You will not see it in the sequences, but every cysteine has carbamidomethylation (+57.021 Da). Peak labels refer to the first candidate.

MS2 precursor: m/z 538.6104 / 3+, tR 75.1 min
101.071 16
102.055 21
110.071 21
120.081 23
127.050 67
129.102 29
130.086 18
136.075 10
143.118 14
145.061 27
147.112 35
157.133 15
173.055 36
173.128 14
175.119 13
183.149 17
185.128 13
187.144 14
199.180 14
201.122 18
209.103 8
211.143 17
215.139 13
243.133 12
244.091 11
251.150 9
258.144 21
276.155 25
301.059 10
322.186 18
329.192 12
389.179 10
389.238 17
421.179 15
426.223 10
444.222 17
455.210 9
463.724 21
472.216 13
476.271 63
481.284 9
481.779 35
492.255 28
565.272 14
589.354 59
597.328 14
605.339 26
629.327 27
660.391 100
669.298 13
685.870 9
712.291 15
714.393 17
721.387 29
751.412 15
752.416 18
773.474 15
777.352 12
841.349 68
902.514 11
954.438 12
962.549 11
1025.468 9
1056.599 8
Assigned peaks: 147.112 y1 +K, 276.155 y2 +E, 389.238 y3 +L, 476.271 y4 +S, 589.354 y5 +L, 660.391 y6 +A, 773.474 y7 +L, 902.514 y8 +E, 629.327 y11^2 +HAM(+15.99), 685.870 y12^2 +L, 721.387 y13^2 +A, 173.055 b2 +GD, 244.091 b3 +A, 565.272 b6 +LHA, 841.349 b8 +M(+15.99)E, 421.179 b8^2, 954.438 b9 +L, 1025.468 b10 +A, 129.102 y1-H2O, 130.086 y1-NH3, 258.144 y2-H2O, 322.186 y6-NH3^2, 597.328 y11-CH4SO^2, 777.352 b8-CH4SO, 145.061 a2, 157.133 internal AL-CO, 173.128 internal LS-CO, 185.128 internal AL, 201.122 internal LS, 209.103 internal HA, 215.139 internal EL-CO, 243.133 internal EL, 251.150 internal LH, 102.055 Imm-E, 110.071 Imm-H
Call: GDALHAM(+15.99)ELALSLEK
Chance of being right: 0.99
Modifications: oxidation on M7
Molecular formula: C69H116N18O24S
Theoretical neutral mass: 1612.8131 Da
Precursor mass error: -2.3 ppm
Explained intensity: 62%
Cleavages seen: 12 of 14
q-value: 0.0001
Protein: Ferritin (AXG93_4019s1050, A0A176WMX0)

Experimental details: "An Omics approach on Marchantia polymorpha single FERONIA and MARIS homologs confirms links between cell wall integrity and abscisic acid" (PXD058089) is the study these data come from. The biological material was derived from Marchantia polymorpha. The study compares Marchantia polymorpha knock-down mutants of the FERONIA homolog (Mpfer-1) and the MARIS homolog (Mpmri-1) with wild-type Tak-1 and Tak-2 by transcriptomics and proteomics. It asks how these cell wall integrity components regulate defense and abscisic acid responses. Experimental condition: run type: fraction series; material: thallus with rhizoids; pooled conditions: Tak-1, Tak-2, Mpfer-1, Mpmri-1; extract: strong cation exchange fractionation; fraction: SCX fraction 7. Digestion: trypsin. MS instrument: Q Exactive Plus | fragmentation: HCD.